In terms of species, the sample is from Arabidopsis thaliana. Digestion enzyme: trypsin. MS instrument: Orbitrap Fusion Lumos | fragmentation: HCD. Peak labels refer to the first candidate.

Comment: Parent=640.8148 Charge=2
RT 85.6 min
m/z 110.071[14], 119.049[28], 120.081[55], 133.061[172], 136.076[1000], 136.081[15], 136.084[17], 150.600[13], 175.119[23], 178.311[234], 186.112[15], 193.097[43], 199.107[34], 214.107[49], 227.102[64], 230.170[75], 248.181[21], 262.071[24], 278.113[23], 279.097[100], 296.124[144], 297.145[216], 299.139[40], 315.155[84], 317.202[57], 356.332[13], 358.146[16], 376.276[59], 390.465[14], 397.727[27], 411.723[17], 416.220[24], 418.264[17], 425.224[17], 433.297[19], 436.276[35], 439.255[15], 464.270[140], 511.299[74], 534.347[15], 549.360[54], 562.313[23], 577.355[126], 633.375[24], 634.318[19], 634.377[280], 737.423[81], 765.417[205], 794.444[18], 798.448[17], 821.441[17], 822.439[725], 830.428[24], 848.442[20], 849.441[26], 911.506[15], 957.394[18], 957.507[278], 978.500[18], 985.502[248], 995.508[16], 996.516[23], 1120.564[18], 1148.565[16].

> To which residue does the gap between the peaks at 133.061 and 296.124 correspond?
They sit 163.063 apart, and that matches tyrosine (Y) (residue mass 163.063).

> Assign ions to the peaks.
y1 at 133.061; y2 at 296.124; b1 at 317.202; b2 at 464.270; b3 at 577.355; b4 at 634.377; b5 at 765.417; b6 at 822.439; b7 at 985.502; b8 at 1148.565; y2-H2O at 278.113; y2-NH3 at 279.097; a2 at 436.276; a3 at 549.360; a5 at 737.423; a6 at 794.444; a7 at 957.507; a8 at 1120.564; imm F at 120.081; imm Y at 136.076; whole tag at 230.170

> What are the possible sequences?
[TMT6plex]-SFIGMGYYN - confident, 99%

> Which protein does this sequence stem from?
Glycine dehydrogenase (decarboxylating) 1, mitochondrial (GLDP1, Q94B78), residues 150 to 158 (not unique: other genes encoding it, 6).

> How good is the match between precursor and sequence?
The calculated m/z is 640.8128, so the error is +3.2 ppm.